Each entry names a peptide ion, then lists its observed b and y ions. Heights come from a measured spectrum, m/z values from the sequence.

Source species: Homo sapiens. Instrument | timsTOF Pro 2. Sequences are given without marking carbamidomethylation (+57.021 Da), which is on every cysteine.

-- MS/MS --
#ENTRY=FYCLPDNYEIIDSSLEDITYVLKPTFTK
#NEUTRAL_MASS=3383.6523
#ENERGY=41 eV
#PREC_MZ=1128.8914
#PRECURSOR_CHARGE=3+
Peak m/z	I	Annotation
471.170	1000	b3
584.254	754	b4
593.329	398	y5
681.307	538	b5
721.424	526	y6
1238.149	181	y21^2+
1401.210	614	y24^2+
1457.752	444	y25^2+
1537.768	368	y26^2+

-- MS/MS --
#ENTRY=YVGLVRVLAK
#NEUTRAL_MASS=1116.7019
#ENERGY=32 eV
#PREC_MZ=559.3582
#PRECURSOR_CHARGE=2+
Peak m/z	I	Annotation
218.150	97	y2
263.139	237	b2
320.160	286	b3
331.234	349	y3
433.245	191	b4
586.404	309	y5
685.472	357	y6
688.414	120	b6
787.482	166	b7
798.556	243	y7
855.577	1000	y8
900.567	317	b8
954.646	231	y9
971.604	260	b9

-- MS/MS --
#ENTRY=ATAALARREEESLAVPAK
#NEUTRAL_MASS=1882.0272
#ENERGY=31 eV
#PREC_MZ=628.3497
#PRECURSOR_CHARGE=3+
Peak m/z	I	Annotation
315.203	552	y3
414.271	340	y4
470.770	108	b9^2+
472.258	340	y9^2+
728.399	337	y13^2+
735.389	312	b14^2+
784.923	653	b15^2+
784.941	1000	y14^2+
814.467	160	y8
820.460	378	y15^2+
855.979	368	y16^2+
868.968	281	b17^2+

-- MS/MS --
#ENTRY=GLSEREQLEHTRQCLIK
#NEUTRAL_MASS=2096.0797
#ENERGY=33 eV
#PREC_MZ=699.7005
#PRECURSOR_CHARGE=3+
Peak m/z	I	Annotation
528.293	492	y8^2+
590.291	651	b10^2+
592.814	606	y9^2+
672.331	538	b6
855.957	788	y13^2+
862.910	773	b14^2+
913.474	417	b8
918.519	788	y7
919.452	553	b15^2+
920.478	871	y14^2+
975.994	1000	b16^2+
1042.516	341	b9

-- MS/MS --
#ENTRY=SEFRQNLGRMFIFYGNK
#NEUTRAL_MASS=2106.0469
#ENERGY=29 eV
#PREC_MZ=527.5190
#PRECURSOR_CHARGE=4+
Peak m/z	I	Annotation
261.156	550	y2
318.177	722	y3
438.222	450	b7^2+
481.241	414	y4
520.251	550	b4
544.783	550	b9^2+
588.305	816	y9^2+
610.304	497	b10^2+
616.816	894	y10^2+
628.309	391	y5
648.310	574	b5
673.358	1000	y11^2+
683.838	870	b11^2+
730.379	615	y12^2+
740.380	668	b12^2+
741.393	432	y6
762.353	302	b6
794.409	302	y13^2+
923.956	278	b15^2+
1019.502	254	y8